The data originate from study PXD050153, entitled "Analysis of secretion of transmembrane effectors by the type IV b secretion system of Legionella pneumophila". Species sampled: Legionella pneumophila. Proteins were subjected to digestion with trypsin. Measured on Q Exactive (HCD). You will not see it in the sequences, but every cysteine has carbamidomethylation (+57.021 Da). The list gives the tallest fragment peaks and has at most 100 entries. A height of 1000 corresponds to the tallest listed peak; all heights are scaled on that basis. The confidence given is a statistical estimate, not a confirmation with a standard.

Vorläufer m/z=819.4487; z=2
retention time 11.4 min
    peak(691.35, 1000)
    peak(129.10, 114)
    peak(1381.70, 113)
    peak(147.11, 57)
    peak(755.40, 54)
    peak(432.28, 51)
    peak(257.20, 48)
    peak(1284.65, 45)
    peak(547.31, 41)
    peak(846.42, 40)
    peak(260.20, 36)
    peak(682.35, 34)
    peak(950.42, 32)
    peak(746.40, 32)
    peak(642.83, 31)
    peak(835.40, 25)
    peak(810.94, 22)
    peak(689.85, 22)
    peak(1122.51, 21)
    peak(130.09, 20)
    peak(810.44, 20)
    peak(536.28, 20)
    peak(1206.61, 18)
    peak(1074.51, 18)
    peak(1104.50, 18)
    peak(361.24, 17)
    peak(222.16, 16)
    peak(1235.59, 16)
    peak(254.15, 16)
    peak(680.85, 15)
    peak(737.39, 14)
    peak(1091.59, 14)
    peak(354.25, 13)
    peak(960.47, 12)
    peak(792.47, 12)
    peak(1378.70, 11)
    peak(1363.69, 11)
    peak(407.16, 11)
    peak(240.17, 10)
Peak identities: y1 +K (147.11); y2 +I (260.20); y3 +T (361.24); y4 +A (432.28); y5 +D (547.31); y8 +PSD (846.42); y9 +N (960.47); y10 +N (1074.51); y12 +PI (1284.65); y12^2+ (642.83); y13 +P (1381.70); y13^2+ (691.35); y14^2+ +K (755.40); b2 +KK (257.20); b3 +P (354.25); b7 (792.47); b10 +PSD (1091.59); b11 +D (1206.61); b13 +AT (1378.70); b13^2+ (689.85); b14^2+ +I (746.40); y1-H2O (129.10); y1-NH3 (130.09); y13-H2O (1363.69); y13-H2O^2+ (682.35); b2-NH3 (240.17); b13-H2O^2+ (680.85); b14-H2O^2+ (737.39); prec-H2O^2+ (810.44); prec-NH3^2+ (810.94); internal PPINN (536.28)
Interpretation: KKPPINNPSDDATIK, 0.99
Mods: none
Monoisotopic mass: 1636.8784 Da
Precursor error: +2.7 ppm
Backbone bonds with an ion: 11 of 14
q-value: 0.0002
Order taken from the database: P4-I5, P8-D10